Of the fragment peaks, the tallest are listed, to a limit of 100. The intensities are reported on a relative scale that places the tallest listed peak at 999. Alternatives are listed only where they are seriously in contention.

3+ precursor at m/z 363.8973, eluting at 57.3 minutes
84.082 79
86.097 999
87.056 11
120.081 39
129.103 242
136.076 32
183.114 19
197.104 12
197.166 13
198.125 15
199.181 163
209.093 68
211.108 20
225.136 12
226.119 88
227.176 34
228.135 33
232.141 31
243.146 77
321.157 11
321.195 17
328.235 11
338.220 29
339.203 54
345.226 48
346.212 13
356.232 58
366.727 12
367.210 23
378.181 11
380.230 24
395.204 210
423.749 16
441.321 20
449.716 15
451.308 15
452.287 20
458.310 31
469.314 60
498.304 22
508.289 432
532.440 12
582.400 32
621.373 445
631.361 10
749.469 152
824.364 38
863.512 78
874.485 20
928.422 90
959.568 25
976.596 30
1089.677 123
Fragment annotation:
- y3 +GRY, 395.204
- y4 +I, 508.289
- y5 +L, 621.373
- y6 +K, 749.469
- y7 +N, 863.512
- y8 +L, 976.596
- b2 +LL, 227.176
- b4 +NK, 469.314
- b5 +L, 582.400
- y2-NH3, 321.157
- y3-NH3, 378.181
- y6-NH3²⁺, 366.727
- y7-NH3²⁺, 423.749
- y8-NH3, 959.568
- b4-H2O, 451.308
- b4-NH3, 452.287
- a2, 199.181
- a4, 441.321
- p, 1089.677
- int(LN), 228.135
- int(NK), 243.146
- int(LNK), 356.232
- K-NH3 immonium, 84.082
- L/I immonium, 86.097
- N immonium, 87.056
- Y immonium, 136.076
Match: LLNKLIGRY - high
Molecular formula: C51H88N14O12 | Calculated monoisotopic mass: 1088.6706 Da | Precursor error: -0.5 ppm | Share of listed intensity explained: 76% | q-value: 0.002 | Organism: Homo sapiens

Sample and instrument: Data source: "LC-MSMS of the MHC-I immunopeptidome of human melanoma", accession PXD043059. The sample was sourced from Homo sapiens. Conditions of this sample: extract: MHC class I immunoprecipitated peptides. Protease treatment was omitted before the peptides were measured. Instrument: orbitrap.